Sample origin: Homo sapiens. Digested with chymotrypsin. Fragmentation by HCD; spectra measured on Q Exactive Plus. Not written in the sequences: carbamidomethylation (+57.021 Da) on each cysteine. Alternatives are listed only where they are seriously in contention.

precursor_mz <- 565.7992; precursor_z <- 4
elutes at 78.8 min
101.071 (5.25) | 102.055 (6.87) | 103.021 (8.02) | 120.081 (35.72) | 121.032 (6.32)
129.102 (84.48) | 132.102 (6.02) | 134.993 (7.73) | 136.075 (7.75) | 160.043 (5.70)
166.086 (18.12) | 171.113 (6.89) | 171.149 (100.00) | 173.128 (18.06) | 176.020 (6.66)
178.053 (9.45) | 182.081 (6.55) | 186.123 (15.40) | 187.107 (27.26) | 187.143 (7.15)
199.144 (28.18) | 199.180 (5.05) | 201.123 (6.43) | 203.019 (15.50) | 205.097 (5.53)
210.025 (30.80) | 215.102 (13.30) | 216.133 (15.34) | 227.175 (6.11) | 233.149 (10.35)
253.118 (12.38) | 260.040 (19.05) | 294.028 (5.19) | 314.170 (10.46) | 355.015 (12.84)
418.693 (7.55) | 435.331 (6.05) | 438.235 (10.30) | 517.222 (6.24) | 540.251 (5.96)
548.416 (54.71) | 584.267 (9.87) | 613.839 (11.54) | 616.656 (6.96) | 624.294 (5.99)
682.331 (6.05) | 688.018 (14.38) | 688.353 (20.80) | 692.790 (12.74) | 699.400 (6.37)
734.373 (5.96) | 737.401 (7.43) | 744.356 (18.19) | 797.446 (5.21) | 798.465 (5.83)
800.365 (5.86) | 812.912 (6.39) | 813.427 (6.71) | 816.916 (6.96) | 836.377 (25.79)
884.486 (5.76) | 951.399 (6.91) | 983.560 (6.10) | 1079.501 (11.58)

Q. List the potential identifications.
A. {"VVDVSKGIVNAVKDPDAN[+0.9840]GKSF": "95%"}

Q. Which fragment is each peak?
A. 120.081 [immonium F], 166.086 [y1], 171.149 [a2], 199.144 [b2], 253.118 [y2], 314.170 [b3], 418.693 [y8 2+], 438.235 [y4], 540.251 [y10 2+], 584.267 [int PDAN[+0.9840]GK], 616.656 [y18 3+], 624.294 [y6], 682.331 [y13 2+], 688.018 [y20 3+], 688.353 [y20 3+ iso1], 798.465 [b8], 816.916 [y16 2+], 836.377 [y8], 951.399 [y9], 1079.501 [y10]

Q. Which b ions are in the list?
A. b2, b3 and b8.